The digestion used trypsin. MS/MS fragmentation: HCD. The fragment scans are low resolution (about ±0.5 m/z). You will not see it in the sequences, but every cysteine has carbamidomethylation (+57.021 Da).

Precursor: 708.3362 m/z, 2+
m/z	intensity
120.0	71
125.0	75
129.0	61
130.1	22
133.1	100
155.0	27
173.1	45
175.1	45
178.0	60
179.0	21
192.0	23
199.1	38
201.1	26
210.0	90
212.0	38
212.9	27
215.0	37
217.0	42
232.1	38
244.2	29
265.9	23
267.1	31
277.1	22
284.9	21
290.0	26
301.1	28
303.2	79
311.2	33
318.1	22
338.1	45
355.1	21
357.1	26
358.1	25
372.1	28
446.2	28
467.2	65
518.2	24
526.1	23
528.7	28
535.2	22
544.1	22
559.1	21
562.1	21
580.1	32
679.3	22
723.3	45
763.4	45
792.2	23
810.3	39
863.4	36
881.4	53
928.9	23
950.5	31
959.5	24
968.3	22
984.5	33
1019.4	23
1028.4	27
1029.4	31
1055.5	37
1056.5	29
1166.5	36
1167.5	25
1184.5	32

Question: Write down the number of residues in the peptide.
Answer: 13 residues in total.

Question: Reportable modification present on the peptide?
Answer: No, none.

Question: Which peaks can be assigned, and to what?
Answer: 133.1 (y1 +N); 232.1 (y2 +V); 535.2 (y5 +SSE); 201.1 (b2 +IS); 338.1 (b3 +H); 467.2 (b4 +E); 580.1 (b5 +L); 881.4 (b8 +DSV); 968.3 (b9 +S); 1055.5 (b10 +S); 1184.5 (b11 +E); 518.2 (y5-NH3); 863.4 (b8-H2O); 173.1 (a2); 1056.5 (b10 isotope)

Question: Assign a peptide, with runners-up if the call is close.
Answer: ISHELDSVSSEVN
Match probability: 99%

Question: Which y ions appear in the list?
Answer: y1, y2 and y5.

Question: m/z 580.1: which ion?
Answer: That peak, m/z 580.1, is b5: the first 5 residues (ISHEL), charge 1+.